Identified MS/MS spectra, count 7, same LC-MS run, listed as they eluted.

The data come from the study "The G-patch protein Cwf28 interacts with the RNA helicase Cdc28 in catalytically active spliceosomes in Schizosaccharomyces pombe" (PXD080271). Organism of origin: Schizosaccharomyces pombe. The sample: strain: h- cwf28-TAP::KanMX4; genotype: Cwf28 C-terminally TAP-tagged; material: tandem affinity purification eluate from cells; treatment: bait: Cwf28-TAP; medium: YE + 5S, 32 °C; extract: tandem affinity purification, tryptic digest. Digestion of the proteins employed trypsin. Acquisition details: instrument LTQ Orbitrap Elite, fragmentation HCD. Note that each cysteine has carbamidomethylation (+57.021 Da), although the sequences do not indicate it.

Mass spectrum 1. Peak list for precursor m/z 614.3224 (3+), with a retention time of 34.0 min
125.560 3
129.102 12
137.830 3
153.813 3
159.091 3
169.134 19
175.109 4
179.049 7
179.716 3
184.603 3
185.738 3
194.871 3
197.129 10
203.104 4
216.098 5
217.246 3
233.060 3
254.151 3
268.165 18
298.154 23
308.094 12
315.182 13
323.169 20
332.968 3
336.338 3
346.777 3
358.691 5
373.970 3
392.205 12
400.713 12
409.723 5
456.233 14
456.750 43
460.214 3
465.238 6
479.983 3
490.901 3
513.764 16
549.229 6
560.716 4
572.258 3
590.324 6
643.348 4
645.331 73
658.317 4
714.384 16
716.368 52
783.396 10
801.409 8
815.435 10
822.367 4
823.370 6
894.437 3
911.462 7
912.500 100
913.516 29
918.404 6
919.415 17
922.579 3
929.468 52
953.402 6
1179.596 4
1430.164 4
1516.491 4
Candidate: ASIKENASQPVAPSASQR, probability 0.90
PTMs: none | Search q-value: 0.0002 | From protein: GYF domain-containing protein mpd2 (mpd2, O36025) | Precursor neutral mass: 1839.945 Da
Peak identities: 645.331 y6, 929.468 b9, 716.368 y7, 456.750 y9^2, 323.169 y6^2, 169.134 int. PV-28, 268.165 int. PVA, 513.764 b10^2, 714.384 b7, 456.233 b9-18^2, 392.205 b8-18^2, 783.396 b8-18, 815.435 y8, 197.129 int. PV, 801.409 b8, 911.462 b9-18, 465.238 b9^2, 358.691 y7^2, 216.098 int. SQ, 1179.596 b12-17, 254.151 b3-18

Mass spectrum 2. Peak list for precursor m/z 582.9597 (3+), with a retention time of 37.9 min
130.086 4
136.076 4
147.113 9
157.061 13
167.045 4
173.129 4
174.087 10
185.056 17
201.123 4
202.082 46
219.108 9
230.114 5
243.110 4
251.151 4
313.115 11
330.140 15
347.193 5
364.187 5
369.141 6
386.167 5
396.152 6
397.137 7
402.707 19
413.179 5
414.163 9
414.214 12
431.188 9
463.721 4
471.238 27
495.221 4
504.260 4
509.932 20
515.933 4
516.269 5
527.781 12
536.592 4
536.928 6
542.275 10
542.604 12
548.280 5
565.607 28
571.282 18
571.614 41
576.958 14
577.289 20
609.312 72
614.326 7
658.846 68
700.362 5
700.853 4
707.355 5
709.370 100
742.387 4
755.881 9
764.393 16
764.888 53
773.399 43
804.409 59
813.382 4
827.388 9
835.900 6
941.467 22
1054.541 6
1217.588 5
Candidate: SNQTVYIHPSSSVAEK, probability 0.99
PTMs: none | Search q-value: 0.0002 | From protein: Pre-mRNA-splicing factor ATP-dependent RNA helicase-like protein cdc28 (cdc28, Q10752) | Precursor neutral mass: 1745.857 Da
Peak identities: 709.370 y13^2, 609.312 y11^2, 658.846 y12^2, 804.409 y8, 764.888 y14-17^2, 202.082 b2, 773.399 y14^2, 471.238 y9^2, 941.467 y9, 577.289 parent-17^3, 402.707 y8^2, 185.056 b2-17, 764.393 y14-18^2, 330.140 b3, 576.958 parent-18^3, 414.214 int. YIH, 527.781 y10^2, 313.115 b3-17, 174.087 a2, 414.163 b4-17, 147.113 y1, 431.188 b4, 516.269 y5-17, 347.193 y3, 413.179 b4-18, 364.187 int. TVY, 700.362 y13-18^2, 707.355 y7, 230.114 int. QT, 463.721 b8-17^2, 251.151 int. IH, 173.129 int. TV-28, 515.933 y14^3, 243.110 int. NQ, 201.123 int. TV, 130.086 y1-17, 136.076 imm. Y

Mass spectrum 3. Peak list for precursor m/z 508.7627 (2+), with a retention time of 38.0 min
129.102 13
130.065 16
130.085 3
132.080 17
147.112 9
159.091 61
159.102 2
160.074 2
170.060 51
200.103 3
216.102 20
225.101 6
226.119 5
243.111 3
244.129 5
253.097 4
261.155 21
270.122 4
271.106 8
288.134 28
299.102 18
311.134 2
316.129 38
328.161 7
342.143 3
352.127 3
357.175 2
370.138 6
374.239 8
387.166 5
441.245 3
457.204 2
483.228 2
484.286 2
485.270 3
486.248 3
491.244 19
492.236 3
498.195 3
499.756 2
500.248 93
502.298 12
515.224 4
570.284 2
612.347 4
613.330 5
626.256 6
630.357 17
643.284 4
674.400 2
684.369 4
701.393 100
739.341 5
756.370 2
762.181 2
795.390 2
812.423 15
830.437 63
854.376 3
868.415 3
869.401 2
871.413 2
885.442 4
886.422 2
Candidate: WEAQQINK, probability 0.99
PTMs: none | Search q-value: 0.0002 | From protein: Pre-mRNA-splicing factor ATP-dependent RNA helicase-like protein cdc28 (cdc28, Q10752) | Precursor neutral mass: 1015.511 Da
Peak identities: 701.393 y6, 500.248 parent-17^2, 830.437 y7, 159.091 imm. W, 316.129 b2, 288.134 a2, 261.155 y2, 630.357 y5, 812.423 y7-18, 129.102 y1-18, 502.298 y4, 147.112 y1, 374.239 y3, 328.161 int. AQQ, 626.256 b5-17, 387.166 b3, 244.129 y2-17, 613.330 y5-17, 739.341 b6-17, 643.284 b5, 515.224 b4, 684.369 y6-17, 498.195 b4-17, 485.270 y4-17, 130.085 y1-17, 441.245 int. AQQI, 200.103 int. AQ, 484.286 y4-18, 499.756 parent-18^2, 457.204 int. EAQQ, 756.370 b6

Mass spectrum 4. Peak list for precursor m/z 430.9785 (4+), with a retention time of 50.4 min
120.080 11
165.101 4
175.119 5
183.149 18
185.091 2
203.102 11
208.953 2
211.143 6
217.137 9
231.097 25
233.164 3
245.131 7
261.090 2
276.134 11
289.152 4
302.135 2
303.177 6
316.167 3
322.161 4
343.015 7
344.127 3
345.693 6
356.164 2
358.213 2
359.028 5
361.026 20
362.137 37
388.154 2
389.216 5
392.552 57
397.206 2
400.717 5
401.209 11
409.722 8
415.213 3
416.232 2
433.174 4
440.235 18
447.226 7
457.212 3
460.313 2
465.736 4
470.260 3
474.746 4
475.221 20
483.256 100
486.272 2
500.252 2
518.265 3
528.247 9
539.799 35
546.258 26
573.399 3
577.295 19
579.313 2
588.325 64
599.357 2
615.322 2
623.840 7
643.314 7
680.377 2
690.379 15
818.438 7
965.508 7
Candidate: TEMLAPIFQLHHQR, probability 0.99
PTMs: none | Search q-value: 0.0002 | From protein: Pre-mRNA-splicing factor cwf14 (cwf14, O74772) | Precursor neutral mass: 1719.885 Da
Peak identities: 483.256 y7^2, 588.325 y9^2, 392.552 y9^3, 362.137 b3, 539.799 y8^2, 546.258 b5, 231.097 b2, 475.221 b4, 577.295 y4, 440.235 y3, 183.149 int. PI-28, 690.379 y5, 120.080 imm. F, 203.102 a2, 276.134 int. FQ, 401.209 y6-17^2, 528.247 b5-18, 217.137 int. ML-28, 409.722 y6^2, 643.314 b6, 623.840 y10^2, 818.438 y6, 447.226 a4, 245.131 int. ML, 965.508 y7, 211.143 int. PI, 303.177 y2, 345.693 y5^2, 389.216 int. IFQ, 175.119 y1, 289.152 y4^2, 474.746 y7-17^2, 316.167 int. MLA, 518.265 a5, 344.127 b3-18, 457.212 b4-18, 486.272 int. PIFQ, 416.232 y10^3, 358.213 int. PIF, 599.357 int. PIFQL, 261.090 int. EM

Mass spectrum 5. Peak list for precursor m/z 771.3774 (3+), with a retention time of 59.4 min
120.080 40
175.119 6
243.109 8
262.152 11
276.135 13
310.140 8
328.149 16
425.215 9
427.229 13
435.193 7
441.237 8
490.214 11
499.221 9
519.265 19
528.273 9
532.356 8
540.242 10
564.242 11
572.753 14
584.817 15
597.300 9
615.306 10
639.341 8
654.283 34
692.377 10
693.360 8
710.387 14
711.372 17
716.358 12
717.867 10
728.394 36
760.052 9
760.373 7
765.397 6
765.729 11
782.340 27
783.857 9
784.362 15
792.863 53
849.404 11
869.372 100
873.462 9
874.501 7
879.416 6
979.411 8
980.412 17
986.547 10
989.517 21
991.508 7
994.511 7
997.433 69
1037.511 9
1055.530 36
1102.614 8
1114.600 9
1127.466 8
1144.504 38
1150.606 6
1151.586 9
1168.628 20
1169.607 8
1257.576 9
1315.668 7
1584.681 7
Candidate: LANQSTLPTELFQSQNDYSR, probability 0.99
PTMs: none | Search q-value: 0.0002 | From protein: Pre-mRNA-splicing factor cwf24 (cwf24, Q9P6R8) | Precursor neutral mass: 2311.110 Da
Peak identities: 869.372 y7, 997.433 y8, 792.863 y13^2, 120.080 imm. F, 1144.504 y9, 1055.530 b10, 728.394 b7, 654.283 y5, 782.340 y6, 1168.628 b11, 711.372 b7-17, 980.412 y8-17, 328.149 int. PTE, 784.362 y13-17^2, 710.387 b7-18, 572.753 y9^2, 276.135 int. FQ, 427.229 b4, 716.358 int. PTELFQ, 564.242 y9-17^2, 262.152 y2, 849.404 y14^2, 490.214 y8-18^2, 615.306 b6, 540.242 y4, 1151.586 b11-17, 597.300 b6-18, 1257.576 y10, 499.221 y8^2, 783.857 y13-18^2, 1037.511 b10-18, 425.215 y3, 1127.466 y9-17, 310.140 int. PTE-18, 243.109 int. NQ, 979.411 y8-18, 441.237 int. LPTE, 435.193 y7^2, 1315.668 b12, 1150.606 b11-18, 175.119 y1

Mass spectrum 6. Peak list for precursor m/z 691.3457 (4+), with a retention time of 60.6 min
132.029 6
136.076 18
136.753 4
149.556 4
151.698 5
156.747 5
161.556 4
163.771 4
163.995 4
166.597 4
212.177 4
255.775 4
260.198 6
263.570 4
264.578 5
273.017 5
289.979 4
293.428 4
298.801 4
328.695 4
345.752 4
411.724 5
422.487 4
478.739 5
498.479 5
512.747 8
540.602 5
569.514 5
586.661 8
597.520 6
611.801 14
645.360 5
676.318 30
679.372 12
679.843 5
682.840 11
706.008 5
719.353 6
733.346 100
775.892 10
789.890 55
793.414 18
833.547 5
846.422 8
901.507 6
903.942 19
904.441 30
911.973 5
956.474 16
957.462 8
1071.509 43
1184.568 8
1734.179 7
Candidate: DRLVCLHEQAENLLDYNNFASIK, probability 0.90
PTMs: only the fixed ones | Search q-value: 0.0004 | From protein: Elongator complex protein 2 (elp2, O94533) | Precursor neutral mass: 2761.354 Da
Peak identities: 733.346 b12^2, 789.890 b13^2, 1071.509 y9, 676.318 b11^2, 904.441 b15^2 13C, 903.942 b15^2, 793.414 y7, 136.076 imm. Y, 956.474 y8, 611.801 b10^2, 679.372 y6, 846.422 b14^2, 1184.568 y10, 260.198 y2, 478.739 y8^2

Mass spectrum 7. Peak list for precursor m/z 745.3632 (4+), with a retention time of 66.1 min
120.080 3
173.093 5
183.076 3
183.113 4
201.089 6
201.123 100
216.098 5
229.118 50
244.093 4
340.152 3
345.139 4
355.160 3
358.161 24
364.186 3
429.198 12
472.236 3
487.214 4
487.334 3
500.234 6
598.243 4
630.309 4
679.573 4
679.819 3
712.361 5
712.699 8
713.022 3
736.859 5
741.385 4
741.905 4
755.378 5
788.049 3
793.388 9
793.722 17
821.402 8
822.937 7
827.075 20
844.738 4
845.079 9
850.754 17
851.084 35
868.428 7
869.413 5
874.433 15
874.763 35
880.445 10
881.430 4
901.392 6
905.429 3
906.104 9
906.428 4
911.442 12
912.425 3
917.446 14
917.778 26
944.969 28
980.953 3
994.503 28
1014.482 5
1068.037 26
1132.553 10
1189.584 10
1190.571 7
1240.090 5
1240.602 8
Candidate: DLEAATNEFVEDYSSKFSSEELALRK, probability 0.90
PTMs: none | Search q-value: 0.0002 | From protein: Pre-mRNA-splicing factor ATP-dependent RNA helicase-like protein cdc28 (cdc28, Q10752) | Precursor neutral mass: 2977.424 Da
Peak identities: 201.123 a2, 229.118 b2, 874.763 y23^3 13C, 851.084 y22^3 13C, 994.503 y17^2, 944.969 y16^2, 1068.037 y18^2, 917.778 y24^3 13C, 358.161 b3, 827.075 y21^3, 850.754 y22^3, 793.722 y20^3 13C, 874.433 y23^3, 917.446 y24^3, 429.198 b4, 1189.584 y20^2, 880.445 y15^2, 1132.553 y19^2, 793.388 y20^3, 712.699 y18^3 13C, 822.937 y14^2, 201.089 int. EA, 500.234 b5, 755.378 y19^3, 216.098 int. TN, 173.093 int. AT, 1240.090 y21^2, 712.361 y18^3, 244.093 int. NE, 345.139 int. TNE, 630.309 y16^3, 340.152 b3-18, 487.334 y4, 183.076 int. EA-18, 120.080 imm. F